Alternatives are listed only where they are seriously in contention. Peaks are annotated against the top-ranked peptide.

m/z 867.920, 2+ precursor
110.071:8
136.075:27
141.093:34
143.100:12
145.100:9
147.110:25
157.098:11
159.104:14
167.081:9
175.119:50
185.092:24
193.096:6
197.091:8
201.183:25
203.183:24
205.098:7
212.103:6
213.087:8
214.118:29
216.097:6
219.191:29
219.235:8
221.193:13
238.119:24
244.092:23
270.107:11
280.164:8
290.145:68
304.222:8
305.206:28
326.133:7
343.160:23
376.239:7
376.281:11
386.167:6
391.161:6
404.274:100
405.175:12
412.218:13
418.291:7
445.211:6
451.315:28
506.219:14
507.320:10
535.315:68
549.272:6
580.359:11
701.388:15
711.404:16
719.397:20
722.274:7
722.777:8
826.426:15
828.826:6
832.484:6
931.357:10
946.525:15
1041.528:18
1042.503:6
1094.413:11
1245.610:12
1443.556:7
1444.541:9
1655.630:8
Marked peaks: y1 +K(itraq8) = 451.315, y2 +E = 580.359, y3 +M = 711.404, y4 +D = 826.426, y6 +SQ = 1041.528, y8 +GF = 1245.610, b2 +VN = 214.118, b3 +E = 343.160, b2-NH3 = 197.091, b3-NH3 = 326.133
Sequence: VNEFGFSQDMEK(itraq8)
Confidence: 99%
Molecular formula: C69[13C]7H115N18[15N]O25S; Intensity explained: 15%; Bond coverage: 8 of 11; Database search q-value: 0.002; Protein: Putative cleft lip and palate transmembrane protein 1-like (C7M84_004610, A0A3R7PMI9); Residues: 581-592; Organism: Penaeus vannamei; Measured neutral mass: 1733.825 Da; Order taken from the database: V1-N2, G5-F6, S7-Q8

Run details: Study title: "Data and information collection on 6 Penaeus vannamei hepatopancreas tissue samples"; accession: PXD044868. The sample analysed here came from Penaeus vannamei. The sample: material: hepatopancreas; treatment: white spot syndrome virus infection; time: 12 h post infection. The peptides come from proteins digested with trypsin. The instrument used was Q Exactive HF.